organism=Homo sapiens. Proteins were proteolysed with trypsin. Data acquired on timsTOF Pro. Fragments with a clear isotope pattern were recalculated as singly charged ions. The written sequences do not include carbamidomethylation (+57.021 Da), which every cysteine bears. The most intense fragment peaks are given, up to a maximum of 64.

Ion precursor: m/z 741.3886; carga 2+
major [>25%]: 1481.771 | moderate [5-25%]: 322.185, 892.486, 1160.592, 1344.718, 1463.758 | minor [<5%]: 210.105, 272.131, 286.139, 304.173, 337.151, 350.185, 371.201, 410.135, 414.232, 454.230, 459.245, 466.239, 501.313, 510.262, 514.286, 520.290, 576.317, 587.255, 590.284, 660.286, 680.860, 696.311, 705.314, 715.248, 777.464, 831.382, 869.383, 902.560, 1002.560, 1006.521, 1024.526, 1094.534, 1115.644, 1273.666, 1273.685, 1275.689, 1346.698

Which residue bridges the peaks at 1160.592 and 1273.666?
The gap amounts to 113.074; the matching residue is leucine or isoleucine (L/I) at residue mass 113.084.

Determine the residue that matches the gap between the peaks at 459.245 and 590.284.
Observed difference: 131.039. Matching residue: methionine (M). Residue mass: 131.040.

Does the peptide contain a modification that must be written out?
No, nothing to report.

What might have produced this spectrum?
HALHMDYILVNR
ID confidence: 99%

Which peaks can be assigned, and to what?
501.313 [y4]; 777.464 [y6]; 892.486 [y7]; 1160.592 [y9]; 1273.666 [y10]; 1344.718 [y11]; 322.185 [b3]; 459.245 [b4]; 590.284 [b5]; 705.314 [b6]; 1094.534 [b9]; 272.131 [y2-NH3]; 371.201 [y3-NH3]; 304.173 [b3-H2O]; 1481.771 [precursor]; 410.135 [internal MDY]

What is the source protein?
Protein prune homolog 2 (PRUNE2, Q8WUY3), residues 2544 to 2555.